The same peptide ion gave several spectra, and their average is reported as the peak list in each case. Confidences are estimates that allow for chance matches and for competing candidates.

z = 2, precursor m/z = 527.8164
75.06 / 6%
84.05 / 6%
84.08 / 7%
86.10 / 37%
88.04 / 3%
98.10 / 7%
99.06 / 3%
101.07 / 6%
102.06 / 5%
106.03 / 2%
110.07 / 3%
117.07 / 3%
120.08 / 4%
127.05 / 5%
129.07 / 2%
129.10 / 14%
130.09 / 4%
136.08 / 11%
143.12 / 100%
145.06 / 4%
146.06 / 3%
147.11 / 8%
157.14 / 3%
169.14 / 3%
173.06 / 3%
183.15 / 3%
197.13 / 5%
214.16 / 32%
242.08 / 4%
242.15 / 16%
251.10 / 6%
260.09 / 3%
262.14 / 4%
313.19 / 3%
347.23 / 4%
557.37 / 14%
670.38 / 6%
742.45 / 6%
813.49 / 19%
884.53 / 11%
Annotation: 147.11 is y1 +K, 347.23 is y3 +SI, 557.37 is y5 +PL, 742.45 is y7 +GQ, 813.49 is y8 +A, 884.53 is y9 +A, 242.15 is b2 +[Carbamidomethyl]-IA, 313.19 is b3 +A, 129.10 is y1-H2O, 130.09 is y1-NH3, 143.12 is a1, 214.16 is a2, 129.07 is int(AG), 84.05 is imm Q-NH3, 84.08 is imm K-NH3, 86.10 is imm L/I, 101.07 is imm Q
Possible peptides: {"[Carbamidomethyl]-IAAGQPLSIK": "secure"}
PTMs: carbamidomethylation on the N-terminus
Formula: C47H83N13O14
Calculated monoisotopic mass: 1053.6182 Da
Backbone bonds with an ion: 6 of 9
Taxon: Escherichia coli
Order not shown by the fragments: G4-Q5, P6-L7, S8-I9

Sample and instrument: Taxonomy: Escherichia coli. Acquired with HCD fragmentation.